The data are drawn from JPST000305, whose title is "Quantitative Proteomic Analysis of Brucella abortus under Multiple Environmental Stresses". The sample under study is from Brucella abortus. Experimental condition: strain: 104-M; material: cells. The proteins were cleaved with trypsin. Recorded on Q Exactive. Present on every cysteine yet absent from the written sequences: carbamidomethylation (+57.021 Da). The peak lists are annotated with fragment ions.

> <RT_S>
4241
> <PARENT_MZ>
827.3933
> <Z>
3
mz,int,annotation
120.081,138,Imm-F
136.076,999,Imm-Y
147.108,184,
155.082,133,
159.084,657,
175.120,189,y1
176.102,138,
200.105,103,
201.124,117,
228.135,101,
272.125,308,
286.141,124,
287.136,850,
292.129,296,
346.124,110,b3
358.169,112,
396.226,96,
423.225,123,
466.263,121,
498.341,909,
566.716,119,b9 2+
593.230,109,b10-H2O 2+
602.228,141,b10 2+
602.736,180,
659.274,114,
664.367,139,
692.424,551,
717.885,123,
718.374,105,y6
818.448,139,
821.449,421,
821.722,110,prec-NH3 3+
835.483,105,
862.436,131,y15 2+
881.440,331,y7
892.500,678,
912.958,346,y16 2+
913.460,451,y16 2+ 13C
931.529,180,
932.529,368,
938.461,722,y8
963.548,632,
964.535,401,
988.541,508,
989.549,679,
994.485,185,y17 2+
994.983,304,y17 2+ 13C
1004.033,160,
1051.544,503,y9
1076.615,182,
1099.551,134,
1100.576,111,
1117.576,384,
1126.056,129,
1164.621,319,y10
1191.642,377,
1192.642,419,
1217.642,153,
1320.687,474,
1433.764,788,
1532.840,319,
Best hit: ETDFYTSHEALLLGYEEALTR with a sodium ion in place of a proton (+21.982 Da) (unlocalised)
Confidence: 90%
Other contenders: none found
Protein match: Phospho-2-dehydro-3-deoxyheptonate aldolase (dhs, Q57DB6)
Position in protein: 228-248
Neutral mass: 2479.158 Da